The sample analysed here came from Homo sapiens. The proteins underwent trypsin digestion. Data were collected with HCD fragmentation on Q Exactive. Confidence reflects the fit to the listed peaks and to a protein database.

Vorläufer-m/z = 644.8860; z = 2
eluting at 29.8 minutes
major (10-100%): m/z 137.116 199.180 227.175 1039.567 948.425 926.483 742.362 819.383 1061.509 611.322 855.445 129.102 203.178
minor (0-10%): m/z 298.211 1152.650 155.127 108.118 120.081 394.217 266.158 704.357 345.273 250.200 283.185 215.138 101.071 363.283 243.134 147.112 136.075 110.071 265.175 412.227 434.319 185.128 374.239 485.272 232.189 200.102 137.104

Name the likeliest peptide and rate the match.
K(+8)LLALMAQEQK(+8)
ID confidence: almost certain
Next best: -

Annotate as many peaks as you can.
immonium Q = 101.071, y1-H2O+ = 137.116, y1+ = 155.127, b2-H2O+ = 232.189, b2+ = 250.200, y2-H2O+ = 265.175, y2-NH3+ = 266.158, y2+ = 283.185, internal LLA = 298.211, b3-H2O+ = 345.273, b3+ = 363.283, y3-H2O+ = 394.217, y3+ = 412.227, b4+ = 434.319, y5+ = 611.322, y6+ = 742.362, y7+ = 855.445, y8+ = 926.483, y9+ = 1039.567, y10+ = 1152.650